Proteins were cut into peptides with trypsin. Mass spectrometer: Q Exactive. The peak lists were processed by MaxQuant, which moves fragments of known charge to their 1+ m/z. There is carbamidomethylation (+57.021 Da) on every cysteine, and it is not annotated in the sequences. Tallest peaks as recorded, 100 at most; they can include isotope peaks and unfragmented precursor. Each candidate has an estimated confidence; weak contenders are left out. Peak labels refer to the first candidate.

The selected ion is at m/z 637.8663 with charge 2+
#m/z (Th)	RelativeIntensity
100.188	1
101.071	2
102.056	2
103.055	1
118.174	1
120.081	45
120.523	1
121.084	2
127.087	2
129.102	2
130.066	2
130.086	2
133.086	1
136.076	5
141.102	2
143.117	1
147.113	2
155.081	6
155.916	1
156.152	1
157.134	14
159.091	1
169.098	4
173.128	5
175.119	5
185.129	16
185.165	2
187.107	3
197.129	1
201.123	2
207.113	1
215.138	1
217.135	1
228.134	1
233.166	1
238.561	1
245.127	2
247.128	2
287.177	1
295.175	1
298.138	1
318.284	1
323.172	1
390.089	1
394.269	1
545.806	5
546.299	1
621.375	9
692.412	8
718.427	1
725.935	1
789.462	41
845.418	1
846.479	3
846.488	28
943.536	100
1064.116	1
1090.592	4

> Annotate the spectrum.
175.119 y1, 621.375 y5, 692.412 y6, 789.462 y7, 846.479 y8, 943.536 y9, 545.806 y10(2+), 185.129 b2, 157.134 a2, 127.087 internal PG-28, 141.102 internal PA-28, 155.081 internal PG, 169.098 internal PA, 217.135 internal FP-28, 245.127 internal FP, 323.172 internal PGPA, 120.081 immonium F, 136.076 immonium Y, 121.084 immonium F isotope

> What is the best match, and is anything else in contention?
ALFPGPAGYILR
Estimated probability: 99%
Other possibilities: none in contention

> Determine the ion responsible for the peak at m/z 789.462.
What appears at m/z 789.462 is y7, namely the last 7 residues (PAGYILR), charge 1+.

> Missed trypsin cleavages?
The peptide contains none.